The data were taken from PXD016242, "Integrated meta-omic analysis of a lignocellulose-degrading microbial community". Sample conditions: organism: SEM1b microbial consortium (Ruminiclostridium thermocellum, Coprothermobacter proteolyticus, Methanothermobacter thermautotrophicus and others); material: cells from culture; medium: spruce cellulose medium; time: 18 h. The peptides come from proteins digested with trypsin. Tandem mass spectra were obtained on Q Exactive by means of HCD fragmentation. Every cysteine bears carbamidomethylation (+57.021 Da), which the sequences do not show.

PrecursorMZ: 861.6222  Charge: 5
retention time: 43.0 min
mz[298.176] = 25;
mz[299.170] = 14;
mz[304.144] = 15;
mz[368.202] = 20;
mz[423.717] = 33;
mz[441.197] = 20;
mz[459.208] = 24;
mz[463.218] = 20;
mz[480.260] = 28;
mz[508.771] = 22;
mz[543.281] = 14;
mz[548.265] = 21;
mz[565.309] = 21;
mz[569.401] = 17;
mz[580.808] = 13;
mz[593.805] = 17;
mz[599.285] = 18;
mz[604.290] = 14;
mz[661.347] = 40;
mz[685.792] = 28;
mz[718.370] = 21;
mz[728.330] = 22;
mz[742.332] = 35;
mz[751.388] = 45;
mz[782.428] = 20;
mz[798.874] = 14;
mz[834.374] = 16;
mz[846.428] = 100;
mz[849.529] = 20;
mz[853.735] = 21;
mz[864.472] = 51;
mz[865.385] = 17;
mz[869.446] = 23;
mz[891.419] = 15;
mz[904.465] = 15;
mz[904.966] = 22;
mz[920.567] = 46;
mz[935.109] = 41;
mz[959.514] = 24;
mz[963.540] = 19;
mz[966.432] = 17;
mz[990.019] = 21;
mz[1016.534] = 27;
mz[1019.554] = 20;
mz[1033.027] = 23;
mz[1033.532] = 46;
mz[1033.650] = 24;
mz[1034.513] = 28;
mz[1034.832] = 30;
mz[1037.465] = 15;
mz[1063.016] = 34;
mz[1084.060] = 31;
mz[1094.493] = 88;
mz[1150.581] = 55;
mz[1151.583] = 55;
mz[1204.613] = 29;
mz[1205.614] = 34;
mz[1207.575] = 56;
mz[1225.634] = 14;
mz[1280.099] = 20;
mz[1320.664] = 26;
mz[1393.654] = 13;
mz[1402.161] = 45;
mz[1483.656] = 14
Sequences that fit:
#1 M[Oxidation]RPFLGQLGSTPSIPFPDSHNAGDFGQLLIGATHEYGMTK (90%)
Chemical formula: C192H291N51O58S2; Monoisotopic mass: 4303.0830 Da; Precursor mass error: -2.0 ppm; Backbone bonds with an ion: 18 of 39; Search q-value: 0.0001; From protein: Acetamidase/formamidase (COPRO5265_0613, B5Y871); Residues the ladder does not order: M1-R2, P3-F4, S10-T11, P12-I14, P15-F16, P17-L28, Y36-K40
Peak labels:
298.18 → int(PSI)
299.17 → int(LGQ)
304.14 → b2+
423.72 → b7++
480.26 → b8++
508.77 → b9++
543.28 → b10-H2O++
548.27 → b4+
593.81 → b11-H2O++
599.29 → y5+
604.29 → y11++
661.35 → b5+
718.37 → b6+
728.33 → y6+
751.39 → b14++
782.43 → b7-CH4SO+
846.43 → b7+
853.74 → y24+++
865.39 → y7+
935.11 → y26+++
959.51 → b8+
966.43 → y8+
1016.53 → b9+
1037.47 → y9+
1094.49 → y10+
1204.61 → b11+
1205.61 → b11+ isotope
1207.58 → y11+
1280.10 → y24++
1320.66 → y12+
1393.65 → y26-NH3++
1402.16 → y26++